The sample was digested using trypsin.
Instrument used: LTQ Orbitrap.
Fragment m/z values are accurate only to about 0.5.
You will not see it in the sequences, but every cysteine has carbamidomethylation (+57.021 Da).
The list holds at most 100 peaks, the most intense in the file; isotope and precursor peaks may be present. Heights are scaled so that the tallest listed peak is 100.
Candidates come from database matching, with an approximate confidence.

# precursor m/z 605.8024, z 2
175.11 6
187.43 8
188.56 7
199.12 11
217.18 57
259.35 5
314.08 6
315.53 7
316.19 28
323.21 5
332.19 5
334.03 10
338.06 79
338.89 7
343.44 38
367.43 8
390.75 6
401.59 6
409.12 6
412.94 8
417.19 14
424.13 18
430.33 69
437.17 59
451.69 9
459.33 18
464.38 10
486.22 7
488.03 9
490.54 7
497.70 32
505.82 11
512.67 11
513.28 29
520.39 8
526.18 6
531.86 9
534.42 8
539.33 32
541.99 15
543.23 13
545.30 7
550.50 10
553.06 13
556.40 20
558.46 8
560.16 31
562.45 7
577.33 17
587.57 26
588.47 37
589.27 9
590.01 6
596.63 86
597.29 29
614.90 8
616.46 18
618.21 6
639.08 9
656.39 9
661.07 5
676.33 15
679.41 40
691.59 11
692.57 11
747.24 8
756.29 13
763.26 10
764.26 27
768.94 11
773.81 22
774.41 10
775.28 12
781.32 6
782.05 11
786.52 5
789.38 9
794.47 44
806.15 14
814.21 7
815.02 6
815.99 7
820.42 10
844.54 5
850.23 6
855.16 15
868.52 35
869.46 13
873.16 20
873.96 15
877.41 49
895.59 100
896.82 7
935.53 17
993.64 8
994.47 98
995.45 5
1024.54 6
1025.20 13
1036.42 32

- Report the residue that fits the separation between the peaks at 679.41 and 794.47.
  Difference 115.06, in line with aspartate (D) (residue mass 115.03).

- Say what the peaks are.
  y1 = 175.11, y2 = 338.06, y3 = 437.17, y4 = 550.50, y5 = 679.41, y6 = 794.47, y7 = 895.59, y8 = 994.47, y8²⁺ = 497.70, y9²⁺ = 562.45, b2 = 217.18, b3 = 316.19, b4 = 417.19, b7 = 774.41, b9 = 1036.42, b2-H2O = 199.12, b7-H2O = 756.29, parent-H2O²⁺ = 596.63, y8 iso1 = 995.45

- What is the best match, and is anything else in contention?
  1. SEVTDELVYR: 0.99

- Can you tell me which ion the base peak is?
  m/z 895.59 is y7: the last 7 residues (TDELVYR), charge 1+.

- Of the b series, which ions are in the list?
  b2, b3, b4, b7 and b9.

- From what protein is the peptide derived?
  Threonine dehydratase (LOC_Os03g50510, Q10DZ5), residues 527 to 536; number of other genes with the same peptide: 3.

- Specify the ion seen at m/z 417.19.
  That peak, m/z 417.19, is b4: the first 4 residues (SEVT), charge 1+.